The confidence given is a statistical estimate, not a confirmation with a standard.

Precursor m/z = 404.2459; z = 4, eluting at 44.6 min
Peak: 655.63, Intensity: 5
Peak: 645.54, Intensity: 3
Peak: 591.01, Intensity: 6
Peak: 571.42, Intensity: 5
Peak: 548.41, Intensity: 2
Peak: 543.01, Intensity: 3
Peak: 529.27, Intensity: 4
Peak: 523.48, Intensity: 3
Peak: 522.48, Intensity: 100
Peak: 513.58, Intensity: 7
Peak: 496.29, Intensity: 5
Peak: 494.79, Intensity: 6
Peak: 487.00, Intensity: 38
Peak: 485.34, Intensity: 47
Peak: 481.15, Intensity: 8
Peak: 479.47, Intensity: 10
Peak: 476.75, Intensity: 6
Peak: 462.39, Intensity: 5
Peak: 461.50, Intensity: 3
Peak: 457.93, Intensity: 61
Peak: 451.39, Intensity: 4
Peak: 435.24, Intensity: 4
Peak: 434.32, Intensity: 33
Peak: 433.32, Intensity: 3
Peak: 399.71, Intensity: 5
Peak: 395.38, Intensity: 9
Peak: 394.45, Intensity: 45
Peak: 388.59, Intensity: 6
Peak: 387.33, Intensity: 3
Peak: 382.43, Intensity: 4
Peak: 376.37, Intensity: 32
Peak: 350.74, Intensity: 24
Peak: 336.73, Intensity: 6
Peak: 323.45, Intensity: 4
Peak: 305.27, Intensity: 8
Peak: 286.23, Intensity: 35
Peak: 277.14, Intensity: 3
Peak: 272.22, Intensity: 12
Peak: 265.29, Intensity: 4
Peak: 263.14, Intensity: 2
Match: (+304.21)-EHELRPPK(+304.21)
ID confidence: 0.99
Not ruled out: none in contention
PTMs: a TMTpro tag on the N-terminus and a TMTpro tag on K8
Calculated monoisotopic mass: 1612.9546 Da
Backbone bonds with an ion: 6 of 7
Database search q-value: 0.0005
Protein match: AAA ATPase forming ring-shaped complexes (arc, A0A5P2B8U5)
Residues: 260-267
Protein's organism: Streptomyces venezuelae
Residues whose order the peaks leave open: L4-R5
Ion assignments:
  286.23 b_2(2+)
  350.74 b_3(2+)
  394.45 y_7(3+)
  434.32 b_1
  435.24 b_1 iso1
  451.39 y_1
  457.93 y_5(2+)
  485.34 b_5(2+)
  522.48 y_6(2+)
  548.41 y_2
  571.42 b_2
  645.54 y_3

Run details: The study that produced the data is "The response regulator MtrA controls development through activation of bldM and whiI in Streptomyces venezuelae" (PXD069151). The sample was prepared from Streptomyces venezuelae. The study asks how the response regulator MtrA controls development in Streptomyces venezuelae, whose deletion mutant is bald on R2YE but sporulates on MYM agar. Wild-type and mtrA deletion strains were grown on MYM or R2YE (without glucose) agar and compared by TMT-multiplexed proteomics. Conditions of this sample: strain: NRRL B-65442; material: mycelium from agar colonies; time: 5 days; mixed channels: wild type and mtrA deletion, each on MYM agar and R2YE agar; genome: NZ_CP018074.1. Proteins were cut into peptides with trypsin. The peptide ions were fragmented by CID; the mass spectrometer was Orbitrap Eclipse. Fragment tolerance: 0.5 m/z.